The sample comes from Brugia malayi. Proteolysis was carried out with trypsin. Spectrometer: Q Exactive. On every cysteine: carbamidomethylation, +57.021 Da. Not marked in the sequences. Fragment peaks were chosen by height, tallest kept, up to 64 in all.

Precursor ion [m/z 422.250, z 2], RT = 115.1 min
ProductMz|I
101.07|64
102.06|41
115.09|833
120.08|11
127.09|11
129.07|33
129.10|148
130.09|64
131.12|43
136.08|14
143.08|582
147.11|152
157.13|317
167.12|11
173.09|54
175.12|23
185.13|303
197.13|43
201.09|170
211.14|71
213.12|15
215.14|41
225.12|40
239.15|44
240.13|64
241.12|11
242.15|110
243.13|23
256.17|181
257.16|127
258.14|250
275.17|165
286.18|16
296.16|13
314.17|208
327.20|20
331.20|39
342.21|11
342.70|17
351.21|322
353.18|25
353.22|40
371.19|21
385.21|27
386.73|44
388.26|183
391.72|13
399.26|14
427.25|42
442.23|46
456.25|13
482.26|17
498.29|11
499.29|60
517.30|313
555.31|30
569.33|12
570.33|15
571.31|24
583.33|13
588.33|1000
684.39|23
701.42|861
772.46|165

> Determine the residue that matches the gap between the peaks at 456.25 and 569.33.
Subtraction gives 113.08, which matches the residue mass of leucine or isoleucine (L/I) (113.08).

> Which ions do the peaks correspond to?
101.07: imm(Q)
102.06: imm(E)
115.09: a2
129.10: y1-18
130.09: y1-17
143.08: b2
147.11: y1
157.13: internal AL-28
173.09: internal AE-28
185.13: internal AL
201.09: internal AE
215.14: internal EL-28
225.12: internal EL-18
242.15: internal LQ
243.13: internal EL
256.17: b3
257.16: y2-18
258.14: y2-17
275.17: y2
296.16: internal LAE-18
314.17: internal LAE
327.20: b4
342.21: y6-18^2+
342.70: y6-17^2+
351.21: y6^2+
353.18: internal ELQ-18
371.19: internal ELQ
385.21: internal ALAE
386.73: y7^2+
388.26: y3
427.25: internal LAEL
442.23: internal AELQ
456.25: b5
499.29: y4-18
517.30: y4
569.33: b6
570.33: y5-18
571.31: y5-17
588.33: y5
684.39: y6-17
701.42: y6
772.46: y7

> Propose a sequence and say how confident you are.
AALAELQK, 99%

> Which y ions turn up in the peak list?
y1, y2, y3, y4, y5, y6 and y7.

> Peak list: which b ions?
b2, b3, b4, b5 and b6.

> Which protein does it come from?
Paramyosin (Q01202), residues 408 to 415 (other genes whose proteins hold it: 3).